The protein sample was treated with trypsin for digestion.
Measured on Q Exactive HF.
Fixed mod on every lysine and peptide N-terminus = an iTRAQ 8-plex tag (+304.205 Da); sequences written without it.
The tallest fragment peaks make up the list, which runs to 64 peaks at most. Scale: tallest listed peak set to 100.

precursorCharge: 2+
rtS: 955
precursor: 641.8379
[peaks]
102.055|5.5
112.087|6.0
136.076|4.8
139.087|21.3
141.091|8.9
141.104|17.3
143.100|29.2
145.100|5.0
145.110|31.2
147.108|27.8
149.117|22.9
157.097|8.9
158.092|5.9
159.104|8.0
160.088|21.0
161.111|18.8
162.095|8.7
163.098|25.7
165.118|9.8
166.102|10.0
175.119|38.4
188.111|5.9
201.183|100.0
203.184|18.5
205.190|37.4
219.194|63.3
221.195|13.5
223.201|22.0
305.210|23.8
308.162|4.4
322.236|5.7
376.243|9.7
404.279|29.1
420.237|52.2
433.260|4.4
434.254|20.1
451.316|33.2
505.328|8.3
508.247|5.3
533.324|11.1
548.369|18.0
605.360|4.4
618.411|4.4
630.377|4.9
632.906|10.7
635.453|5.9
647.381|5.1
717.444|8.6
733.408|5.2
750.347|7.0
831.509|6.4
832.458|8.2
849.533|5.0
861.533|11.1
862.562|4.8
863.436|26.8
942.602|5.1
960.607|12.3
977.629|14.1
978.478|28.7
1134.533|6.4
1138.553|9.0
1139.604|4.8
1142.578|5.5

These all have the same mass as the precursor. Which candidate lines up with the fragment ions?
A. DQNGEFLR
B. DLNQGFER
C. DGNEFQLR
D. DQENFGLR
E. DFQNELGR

Result: B, DLNQGFER. Ion types: b and y; matched: 3 for A, 7 for B, 3 for C, 3 for D and 3 for E.

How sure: firm
Marked peaks:
420.24 → b1
175.12 → y1
863.44 → y7
533.32 → b2
505.33 → a2
832.46 → b5
750.35 → y6
112.09 → R-NH3 immonium
158.09 → y1-NH3
102.06 → E immonium
508.25 → y4